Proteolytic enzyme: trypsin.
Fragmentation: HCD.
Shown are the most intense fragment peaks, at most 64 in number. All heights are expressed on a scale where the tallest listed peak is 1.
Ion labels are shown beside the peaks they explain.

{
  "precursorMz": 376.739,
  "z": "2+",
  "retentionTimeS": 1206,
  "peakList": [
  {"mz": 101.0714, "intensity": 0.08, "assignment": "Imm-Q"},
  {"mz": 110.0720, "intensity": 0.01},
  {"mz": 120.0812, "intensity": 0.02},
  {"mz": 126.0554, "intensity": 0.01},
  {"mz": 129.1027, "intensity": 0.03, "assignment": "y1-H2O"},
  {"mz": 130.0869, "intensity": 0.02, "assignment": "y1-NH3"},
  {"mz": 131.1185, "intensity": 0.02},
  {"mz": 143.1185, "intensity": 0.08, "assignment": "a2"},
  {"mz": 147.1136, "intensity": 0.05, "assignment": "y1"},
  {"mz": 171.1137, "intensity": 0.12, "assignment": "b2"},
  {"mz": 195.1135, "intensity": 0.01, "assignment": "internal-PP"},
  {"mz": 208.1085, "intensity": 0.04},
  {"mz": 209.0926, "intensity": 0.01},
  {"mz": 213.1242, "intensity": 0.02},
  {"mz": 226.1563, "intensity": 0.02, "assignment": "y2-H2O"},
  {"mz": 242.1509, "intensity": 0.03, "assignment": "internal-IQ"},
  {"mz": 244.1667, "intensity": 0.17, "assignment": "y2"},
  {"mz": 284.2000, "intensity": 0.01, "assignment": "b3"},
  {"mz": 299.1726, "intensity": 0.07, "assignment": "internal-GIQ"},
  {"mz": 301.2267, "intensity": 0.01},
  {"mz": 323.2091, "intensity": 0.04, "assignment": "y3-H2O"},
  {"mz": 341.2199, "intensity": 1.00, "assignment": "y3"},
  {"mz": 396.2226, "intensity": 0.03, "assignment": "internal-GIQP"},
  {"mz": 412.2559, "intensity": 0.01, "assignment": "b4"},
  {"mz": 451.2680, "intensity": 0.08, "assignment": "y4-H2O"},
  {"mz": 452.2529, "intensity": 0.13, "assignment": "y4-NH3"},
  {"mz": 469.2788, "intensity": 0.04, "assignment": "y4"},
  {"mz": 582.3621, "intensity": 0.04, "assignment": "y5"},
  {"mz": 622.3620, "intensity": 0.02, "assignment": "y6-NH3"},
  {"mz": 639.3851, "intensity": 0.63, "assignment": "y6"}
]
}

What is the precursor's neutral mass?
751.463 Da, i.e. (m/z − 1.00728) × 2.

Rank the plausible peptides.
IGIQPPK (high)

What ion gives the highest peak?
At m/z 341.2199 the ion is y3, which denotes the last 3 residues (PPK), charge 1+.